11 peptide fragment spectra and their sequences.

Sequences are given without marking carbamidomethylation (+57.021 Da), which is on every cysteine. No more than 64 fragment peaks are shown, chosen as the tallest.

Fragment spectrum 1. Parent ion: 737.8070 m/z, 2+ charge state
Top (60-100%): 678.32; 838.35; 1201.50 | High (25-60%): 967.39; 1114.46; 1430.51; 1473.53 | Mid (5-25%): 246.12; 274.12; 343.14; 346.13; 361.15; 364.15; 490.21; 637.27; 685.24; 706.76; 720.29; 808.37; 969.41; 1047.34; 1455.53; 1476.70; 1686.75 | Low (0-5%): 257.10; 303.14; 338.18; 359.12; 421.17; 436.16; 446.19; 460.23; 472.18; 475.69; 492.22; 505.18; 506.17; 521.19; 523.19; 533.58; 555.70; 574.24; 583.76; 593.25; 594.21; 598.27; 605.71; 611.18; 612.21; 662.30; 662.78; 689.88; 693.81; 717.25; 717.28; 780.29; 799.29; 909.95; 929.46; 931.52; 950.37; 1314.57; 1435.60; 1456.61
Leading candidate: CLSFECPENYR
Match probability: 99%
Modified residues: only the fixed ones; Theoretical neutral mass: 1473.6017 Da; Mass error: -1.5 ppm; Explained intensity: 62%; Residues whose order the peaks leave open: P7-N9, Y10-R11
Peak assignments: a2 246.12, b2 274.12, y2 338.18, b3-18 343.14, b3 361.15, int SFE 364.15, b4-18 490.21, b5 637.27, y5 678.32, y6 838.35, y7-17 950.37, y7 967.39, y8 1114.46, y9 1201.50, y10 1314.57

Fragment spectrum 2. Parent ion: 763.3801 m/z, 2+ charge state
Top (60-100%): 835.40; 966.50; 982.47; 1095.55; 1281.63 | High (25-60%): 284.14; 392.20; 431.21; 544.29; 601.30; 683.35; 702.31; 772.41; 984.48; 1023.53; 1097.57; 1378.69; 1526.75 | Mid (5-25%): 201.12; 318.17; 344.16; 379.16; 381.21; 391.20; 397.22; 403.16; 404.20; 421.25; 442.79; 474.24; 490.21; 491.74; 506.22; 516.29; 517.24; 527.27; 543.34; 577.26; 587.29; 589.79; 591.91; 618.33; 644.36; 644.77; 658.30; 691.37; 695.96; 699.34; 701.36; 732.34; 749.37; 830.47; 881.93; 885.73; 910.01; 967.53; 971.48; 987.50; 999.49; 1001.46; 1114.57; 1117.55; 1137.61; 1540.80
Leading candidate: FPWLFSFGYFSK
Match probability: 99%
Modified residues: none; Theoretical neutral mass: 1524.7442 Da; Mass error: +1.0 ppm; Explained intensity: 36%; Residues whose order the peaks leave open: S6-F7, F10-K12
Peak assignments: y3 381.21, int PWL 397.22, b3 431.21, y8^2 491.74, b4 544.29, y5 601.30, b5 691.37, y7 835.40, b8 982.47, y9 1095.55, y10 1281.63, y11 1378.69

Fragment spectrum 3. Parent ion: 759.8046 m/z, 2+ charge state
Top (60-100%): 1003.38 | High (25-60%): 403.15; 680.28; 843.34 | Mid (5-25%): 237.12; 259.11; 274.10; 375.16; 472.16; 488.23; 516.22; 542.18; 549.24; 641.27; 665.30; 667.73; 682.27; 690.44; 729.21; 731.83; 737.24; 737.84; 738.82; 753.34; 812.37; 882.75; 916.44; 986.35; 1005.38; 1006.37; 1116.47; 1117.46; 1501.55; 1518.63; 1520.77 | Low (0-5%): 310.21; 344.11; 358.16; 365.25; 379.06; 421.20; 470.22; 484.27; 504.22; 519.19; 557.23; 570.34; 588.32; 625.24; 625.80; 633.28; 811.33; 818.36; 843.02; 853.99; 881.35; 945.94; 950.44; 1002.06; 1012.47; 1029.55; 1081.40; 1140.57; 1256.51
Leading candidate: SADEICYMEMNR
Match probability: 99%
Modified residues: only the fixed ones; Theoretical neutral mass: 1517.5949 Da; Mass error: -0.2 ppm; Explained intensity: 46%; Residues whose order the peaks leave open: S1-D3, E9-R12
Peak assignments: b3 274.10, b4 403.15, a5 488.23, b5 516.22, y4 549.24, y5 680.28, y6 843.34, y7-17 986.35, y7 1003.38, b9-18 1081.40, y8 1116.47

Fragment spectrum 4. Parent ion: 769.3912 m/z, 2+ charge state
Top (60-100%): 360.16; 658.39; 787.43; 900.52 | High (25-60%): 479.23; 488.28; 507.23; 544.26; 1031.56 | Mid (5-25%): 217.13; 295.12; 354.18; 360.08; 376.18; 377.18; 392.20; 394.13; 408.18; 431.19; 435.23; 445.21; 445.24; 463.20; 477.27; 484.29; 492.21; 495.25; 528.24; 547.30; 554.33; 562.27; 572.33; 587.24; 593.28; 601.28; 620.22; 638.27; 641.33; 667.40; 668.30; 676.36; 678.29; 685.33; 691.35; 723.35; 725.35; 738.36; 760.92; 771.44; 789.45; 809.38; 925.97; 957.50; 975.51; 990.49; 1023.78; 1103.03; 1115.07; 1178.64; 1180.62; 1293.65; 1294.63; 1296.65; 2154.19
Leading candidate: MLDFMLEAVNNIK
Match probability: 99%
Modified residues: none; Theoretical neutral mass: 1536.7680 Da; Mass error: -0.1 ppm; Explained intensity: 46%; Residues whose order the peaks leave open: M1-L2, A8-V9, N10-K13
Peak assignments: a2 217.13, b3 360.16, int FML 392.20, a4 479.23, y4 488.28, b4 507.23, b5 638.27, y6 658.39, y7 787.43, y8 900.52, y9 1031.56, y10 1178.64, y11 1293.65

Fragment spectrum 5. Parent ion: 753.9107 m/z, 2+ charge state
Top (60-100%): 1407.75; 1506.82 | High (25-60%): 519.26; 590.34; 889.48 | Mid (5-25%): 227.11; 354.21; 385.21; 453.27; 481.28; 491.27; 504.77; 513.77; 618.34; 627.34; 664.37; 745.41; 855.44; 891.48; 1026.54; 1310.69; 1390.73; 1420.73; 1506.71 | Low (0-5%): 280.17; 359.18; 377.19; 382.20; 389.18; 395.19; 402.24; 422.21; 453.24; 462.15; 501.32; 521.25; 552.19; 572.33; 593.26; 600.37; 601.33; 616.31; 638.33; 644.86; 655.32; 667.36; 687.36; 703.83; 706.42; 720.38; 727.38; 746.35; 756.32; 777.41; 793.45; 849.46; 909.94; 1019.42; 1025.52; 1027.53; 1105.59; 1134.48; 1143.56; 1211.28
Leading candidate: VPGGGLHPQYVINR
Match probability: 99%
Modified residues: none; Theoretical neutral mass: 1505.8103 Da; Mass error: -2.3 ppm; Explained intensity: 64%; Residues whose order the peaks leave open: G4-L6, P8-Q9, I12-R14
Peak assignments: int PQY 389.18, y3 402.24, b6 481.28, y4 501.32, y8^2 513.77, a7 590.34, b12-17^2 601.33, b7 618.34, y11^2 627.34, y5 664.37, parent-17^2 745.41, y7 889.48, y8 1026.54, b11 1105.59, y12 1310.69, y13-17 1390.73, y13 1407.75, parent 1506.82

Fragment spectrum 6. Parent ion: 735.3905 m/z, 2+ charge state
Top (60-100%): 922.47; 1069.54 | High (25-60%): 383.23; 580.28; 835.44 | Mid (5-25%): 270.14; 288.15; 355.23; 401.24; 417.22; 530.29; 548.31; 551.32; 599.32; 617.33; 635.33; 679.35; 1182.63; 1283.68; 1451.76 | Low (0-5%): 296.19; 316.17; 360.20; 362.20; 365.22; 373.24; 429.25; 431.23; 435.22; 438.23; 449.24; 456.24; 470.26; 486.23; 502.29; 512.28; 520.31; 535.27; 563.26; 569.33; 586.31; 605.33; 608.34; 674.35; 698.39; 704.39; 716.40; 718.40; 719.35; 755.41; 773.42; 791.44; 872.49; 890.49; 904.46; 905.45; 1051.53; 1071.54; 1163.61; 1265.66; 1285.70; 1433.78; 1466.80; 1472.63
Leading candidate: SVTIFSVGVYGANR
Match probability: 99%
Modified residues: none; Theoretical neutral mass: 1468.7674 Da; Mass error: -0.7 ppm; Explained intensity: 85%; Residues whose order the peaks leave open: S1-V2, V7-G8, A12-R14
Peak assignments: b3-18 270.14, b3 288.15, y3 360.20, int TIF 362.20, a4 373.24, b4-18 383.23, b4 401.24, y4 417.22, int TIFS 449.24, a5 520.31, b5-18 530.29, y10^2 535.27, b5 548.31, y5-17 563.26, y5 580.28, b6-18 617.33, b6 635.33, y6 679.35, b7-18 716.40, y7-17 719.35, b8-18 773.42, b8 791.44, y8 835.44, b9-18 872.49, b9 890.49, y9-18 904.46, y9-17 905.45, y9 922.47, y10-18 1051.53, y10 1069.54, b12-18 1163.61, y11 1182.63, y12-18 1265.66, y12 1283.68

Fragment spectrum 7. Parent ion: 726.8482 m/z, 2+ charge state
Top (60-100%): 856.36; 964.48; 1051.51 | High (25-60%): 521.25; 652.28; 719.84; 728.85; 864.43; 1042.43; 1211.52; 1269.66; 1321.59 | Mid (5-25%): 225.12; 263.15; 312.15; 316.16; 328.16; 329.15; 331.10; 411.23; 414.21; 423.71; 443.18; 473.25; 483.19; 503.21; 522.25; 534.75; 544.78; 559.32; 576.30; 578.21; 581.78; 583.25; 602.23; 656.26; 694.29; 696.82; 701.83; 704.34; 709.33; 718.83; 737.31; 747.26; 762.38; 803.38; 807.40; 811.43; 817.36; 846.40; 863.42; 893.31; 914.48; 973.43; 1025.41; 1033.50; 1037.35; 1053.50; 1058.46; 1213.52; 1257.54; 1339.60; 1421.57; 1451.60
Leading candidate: LQCSTTQICVSR
Match probability: 99%
Modified residues: only the fixed ones; Theoretical neutral mass: 1451.6861 Da; Mass error: -2.9 ppm; Explained intensity: 32%; Residues whose order the peaks leave open: Q7-I8, C9-R12
Peak assignments: b2-17 225.12, y7-17^2 423.71, y4 521.25, y6 762.38, y7-17 846.40, y7 863.42, y8 964.48, y9-18 1033.50, y9 1051.51, y10 1211.52, y11-18 1321.59, y11 1339.60

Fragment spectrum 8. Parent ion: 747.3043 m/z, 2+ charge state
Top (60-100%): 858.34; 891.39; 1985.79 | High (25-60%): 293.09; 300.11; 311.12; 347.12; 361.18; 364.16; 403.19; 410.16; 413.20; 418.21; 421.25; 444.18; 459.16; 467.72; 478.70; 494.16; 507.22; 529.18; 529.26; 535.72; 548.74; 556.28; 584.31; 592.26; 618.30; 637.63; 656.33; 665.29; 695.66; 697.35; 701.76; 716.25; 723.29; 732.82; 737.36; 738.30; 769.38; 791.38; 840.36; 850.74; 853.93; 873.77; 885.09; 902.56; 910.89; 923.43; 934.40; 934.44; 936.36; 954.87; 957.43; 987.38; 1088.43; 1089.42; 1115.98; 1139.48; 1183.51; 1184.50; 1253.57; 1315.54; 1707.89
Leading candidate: GGSPCSGPASETLNC
Match probability: 99%
Modified residues: only the fixed ones; Theoretical neutral mass: 1492.5922 Da; Mass error: +1.2 ppm; Explained intensity: 20%; Residues whose order the peaks leave open: G1-C5, S6-G7, P8-A9
Peak assignments: y2 293.09, b5 459.16, y4 507.22, y6 723.29, parent-18^2 738.30, b10 858.34, y8 891.39, b11 987.38, b12 1088.43, b13-18 1183.51, b14 1315.54

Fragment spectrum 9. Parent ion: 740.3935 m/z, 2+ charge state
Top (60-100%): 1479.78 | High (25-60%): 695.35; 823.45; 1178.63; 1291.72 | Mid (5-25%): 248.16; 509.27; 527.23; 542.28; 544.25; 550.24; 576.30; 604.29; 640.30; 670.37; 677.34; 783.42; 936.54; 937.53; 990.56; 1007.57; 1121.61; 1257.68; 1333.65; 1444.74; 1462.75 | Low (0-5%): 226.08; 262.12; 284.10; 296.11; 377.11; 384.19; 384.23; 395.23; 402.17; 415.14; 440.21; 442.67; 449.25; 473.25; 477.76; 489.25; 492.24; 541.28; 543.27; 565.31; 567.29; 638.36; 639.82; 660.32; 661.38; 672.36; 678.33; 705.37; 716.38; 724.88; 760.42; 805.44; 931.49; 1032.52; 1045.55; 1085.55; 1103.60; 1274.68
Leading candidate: GMLGNAIKWNFTK
Match probability: 99%
Modified residues: none; Theoretical neutral mass: 1478.7704 Da; Mass error: +1.4 ppm; Explained intensity: 67%; Residues whose order the peaks leave open: G1-M2
Peak assignments: y2 248.16, int NF 262.12, y3 395.23, y4-17 492.24, y4 509.27, b6-17 527.23, b10^2 543.27, b6 544.25, b7-17 640.30, y5-18 677.34, y5-17 678.33, y5 695.35, y6-18 805.44, y6 823.45, y7 936.54, y8-17 990.56, y8 1007.57, b10 1085.55, y9-18 1103.60, y9 1121.61, y10 1178.63, y11-17 1274.68, y11 1291.72, b12 1333.65, parent 1479.78

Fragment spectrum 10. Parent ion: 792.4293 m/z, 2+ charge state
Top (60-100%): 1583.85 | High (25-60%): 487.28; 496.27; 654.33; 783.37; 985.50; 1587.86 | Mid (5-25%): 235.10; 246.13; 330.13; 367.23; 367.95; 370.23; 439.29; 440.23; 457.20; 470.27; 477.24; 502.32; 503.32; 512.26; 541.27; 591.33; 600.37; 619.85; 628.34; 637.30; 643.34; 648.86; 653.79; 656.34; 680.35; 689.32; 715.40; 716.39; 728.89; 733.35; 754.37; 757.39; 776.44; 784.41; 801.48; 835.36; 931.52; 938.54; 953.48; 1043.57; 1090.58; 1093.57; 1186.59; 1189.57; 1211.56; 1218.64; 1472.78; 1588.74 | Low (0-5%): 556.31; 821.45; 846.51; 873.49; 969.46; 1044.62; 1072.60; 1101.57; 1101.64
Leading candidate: AAFGGHLEAVEELLK
Match probability: 90%
Modified residues: none; Theoretical neutral mass: 1582.8355 Da; Mass error: +5.4 ppm; Explained intensity: 11%; Residues whose order the peaks leave open: A1-L7, E8-V10, L13-K15
Peak assignments: b10^2 477.24, y4 502.32, b7 654.33, b10 953.48, b12 1211.56

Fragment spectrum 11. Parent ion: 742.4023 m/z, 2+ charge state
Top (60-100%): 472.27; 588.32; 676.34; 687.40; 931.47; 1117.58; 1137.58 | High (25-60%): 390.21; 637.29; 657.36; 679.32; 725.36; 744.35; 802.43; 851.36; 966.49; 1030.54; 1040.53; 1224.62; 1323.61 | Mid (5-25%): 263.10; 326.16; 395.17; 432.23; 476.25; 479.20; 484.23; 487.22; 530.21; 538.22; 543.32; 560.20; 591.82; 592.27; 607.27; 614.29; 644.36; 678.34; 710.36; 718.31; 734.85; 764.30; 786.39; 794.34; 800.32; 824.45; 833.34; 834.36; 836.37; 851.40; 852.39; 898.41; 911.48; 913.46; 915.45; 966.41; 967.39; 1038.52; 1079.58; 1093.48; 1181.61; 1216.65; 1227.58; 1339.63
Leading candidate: LGPVSVEGTTAPVEK
Match probability: 99%
Modified residues: none; Theoretical neutral mass: 1482.7930 Da; Mass error: -2.0 ppm; Explained intensity: 23%; Residues whose order the peaks leave open: L1-G2, G8-T9, P12-K15
Peak assignments: y4 472.27, y5 543.32, y6 644.36, y13^2 657.36, y8 802.43, y9-18 913.46, y9 931.47, y10 1030.54, y11 1117.58, y12 1216.65

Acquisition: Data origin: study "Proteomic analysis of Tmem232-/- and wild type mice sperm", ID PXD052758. This one is from Mus musculus. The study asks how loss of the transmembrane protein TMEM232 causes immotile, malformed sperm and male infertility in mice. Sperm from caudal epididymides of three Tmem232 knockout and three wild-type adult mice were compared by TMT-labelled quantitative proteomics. Protease: trypsin. Instrument for these spectra: timsTOF Pro. These are deconvoluted peaks, so an ion of higher charge, the precursor included, can appear at its 1+ m/z.